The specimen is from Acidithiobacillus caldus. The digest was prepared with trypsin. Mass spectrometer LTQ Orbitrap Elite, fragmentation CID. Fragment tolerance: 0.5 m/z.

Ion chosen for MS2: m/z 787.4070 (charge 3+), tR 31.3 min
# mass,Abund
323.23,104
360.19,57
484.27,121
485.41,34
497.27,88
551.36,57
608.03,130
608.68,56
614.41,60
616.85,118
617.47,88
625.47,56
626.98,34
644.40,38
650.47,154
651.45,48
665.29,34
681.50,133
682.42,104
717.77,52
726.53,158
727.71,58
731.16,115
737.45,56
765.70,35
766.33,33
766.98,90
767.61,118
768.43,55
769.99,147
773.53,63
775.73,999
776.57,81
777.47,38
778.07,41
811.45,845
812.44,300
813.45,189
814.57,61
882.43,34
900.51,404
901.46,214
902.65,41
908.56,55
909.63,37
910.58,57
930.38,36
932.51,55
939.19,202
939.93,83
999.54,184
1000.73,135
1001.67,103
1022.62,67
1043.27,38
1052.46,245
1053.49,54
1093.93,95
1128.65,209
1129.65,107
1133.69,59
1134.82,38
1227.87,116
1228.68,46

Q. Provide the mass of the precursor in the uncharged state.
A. The m/z less the proton mass (1.00728), all multiplied by 3, is 2359.199 Da.

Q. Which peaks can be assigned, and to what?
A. y3 +GQR = 360.19; y4 +H = 497.27; y5 +Q = 625.47; y6 +T = 726.53; y7 +S = 813.45; y8 +S = 900.51; y9 +V = 999.54; y10 +E = 1128.65; y11++ +V = 614.41; y14++ +PPK = 775.73; y17++ +PTE = 939.19; y19++ +PE = 1052.46; b4 = 484.27; b7 +PTE = 811.45; b8 +P = 908.56; b10 +PK = 1133.69; b11++ +V = 616.85; b12++ +E = 681.50; b13++ +V = 731.16; b17++ = 932.51; b20++ +HGQ = 1093.93; y8-H2O = 882.43; b11-H2O++ = 608.03; b4 isotope = 485.41; y6 isotope = 727.71; b7 isotope = 812.44; y7 isotope = 814.57; y8 isotope = 901.46; b8 isotope = 909.63; y9 isotope = 1000.73; y10 isotope = 1129.65; b10 isotope = 1134.82

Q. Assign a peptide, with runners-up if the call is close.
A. TRPEPTEPPKVEVSSTQHGQR
Est. probability: 99%